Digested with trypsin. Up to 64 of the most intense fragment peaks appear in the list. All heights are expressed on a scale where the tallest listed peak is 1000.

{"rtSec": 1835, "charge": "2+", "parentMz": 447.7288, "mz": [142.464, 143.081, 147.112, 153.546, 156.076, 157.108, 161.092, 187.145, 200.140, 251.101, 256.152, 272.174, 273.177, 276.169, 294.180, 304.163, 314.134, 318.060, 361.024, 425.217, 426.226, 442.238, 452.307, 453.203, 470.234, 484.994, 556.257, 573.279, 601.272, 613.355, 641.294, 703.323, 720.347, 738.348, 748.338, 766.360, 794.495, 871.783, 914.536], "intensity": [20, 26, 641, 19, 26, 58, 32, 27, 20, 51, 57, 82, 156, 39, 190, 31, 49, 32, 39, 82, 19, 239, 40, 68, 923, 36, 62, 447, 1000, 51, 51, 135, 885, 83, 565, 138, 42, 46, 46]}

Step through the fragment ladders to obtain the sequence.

Precursor m/z 447.7288 at 2+ works out to 893.443 Da neutral mass.

From a start of water plus a proton (19.018), the y ions read from the C-terminal end:
y1 147.112: +128.094 = K
y2 294.180: +147.068 = F
y3 425.217: +131.037 = M
y5 641.294: +216.077 = possibly C + L/I, or D + T, or E + S
y6 738.348: +97.054 = P
Step from the final y ion to the whole peptide (MH+): 156.10 = R

The b ions, taken from the N-terminus, build up from a proton (1.007):
b 470.234: +469.227 = a gap of unknown composition
b 601.272: +131.038 = M
b 748.338: +147.066 = F
From the last b ion to the whole peptide (MH+, less water): 128.10 = K

Reading, N- to C-terminus: RP(216.077 Da)MFK (unresolved stretches are given as masses).

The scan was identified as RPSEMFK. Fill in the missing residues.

216.077 Da is SE, whose residues add up to 216.075.
Whole peptide: calculated 893.443 Da, measured 893.443.

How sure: high, 99%
Peak identities: 147.112 is y1, 276.169 is y2-H2O, 294.180 is y2, 314.134 is int. PSE, 425.217 is y3, 442.238 is a4, 453.203 is b4-NH3, 470.234 is b4, 573.279 is a5, 601.272 is b5, 641.294 is y5, 720.347 is a6, 738.348 is y6, 748.338 is b6